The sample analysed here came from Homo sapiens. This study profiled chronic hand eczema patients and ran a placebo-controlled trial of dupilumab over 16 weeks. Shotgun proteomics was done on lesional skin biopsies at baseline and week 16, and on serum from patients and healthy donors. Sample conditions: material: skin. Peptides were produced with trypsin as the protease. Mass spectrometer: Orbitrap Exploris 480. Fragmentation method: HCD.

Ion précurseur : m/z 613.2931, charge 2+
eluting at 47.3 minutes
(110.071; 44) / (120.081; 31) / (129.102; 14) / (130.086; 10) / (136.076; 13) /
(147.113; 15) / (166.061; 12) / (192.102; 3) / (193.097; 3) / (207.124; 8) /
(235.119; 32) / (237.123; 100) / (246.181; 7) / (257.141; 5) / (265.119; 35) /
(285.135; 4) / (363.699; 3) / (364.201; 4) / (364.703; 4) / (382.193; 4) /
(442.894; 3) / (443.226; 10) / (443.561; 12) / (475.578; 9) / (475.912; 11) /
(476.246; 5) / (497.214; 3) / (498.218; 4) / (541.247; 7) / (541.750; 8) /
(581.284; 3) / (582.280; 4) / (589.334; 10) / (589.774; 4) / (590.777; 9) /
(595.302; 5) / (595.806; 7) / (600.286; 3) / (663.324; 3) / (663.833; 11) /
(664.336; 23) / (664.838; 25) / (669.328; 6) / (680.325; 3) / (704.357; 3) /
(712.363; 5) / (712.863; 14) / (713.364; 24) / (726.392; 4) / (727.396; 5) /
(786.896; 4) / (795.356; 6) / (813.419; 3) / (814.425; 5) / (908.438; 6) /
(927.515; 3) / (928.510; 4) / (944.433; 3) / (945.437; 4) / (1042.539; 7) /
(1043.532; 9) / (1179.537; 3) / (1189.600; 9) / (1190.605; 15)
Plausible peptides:
1. LGM[+15.9949]IDAFDEAK: 0.90
Modified residues: oxidation on M3
Chemical formula: C53H84N12O19S
Error: +1.6 ppm
Explained intensity: 14%
Order not fixed by the main ion series: L1-M3, A6-A10
Fragment assignments: 120.081 Imm-F, 129.102 y(1)-H2O+, 130.086 y(1)-NH3+, 147.113 y(1)+, 680.325 y(6)+, 795.356 y(7)+, 908.438 y(8)+, 944.433 b(9)-CH4SO+, 945.437 b(9)-CH4SO+ isotope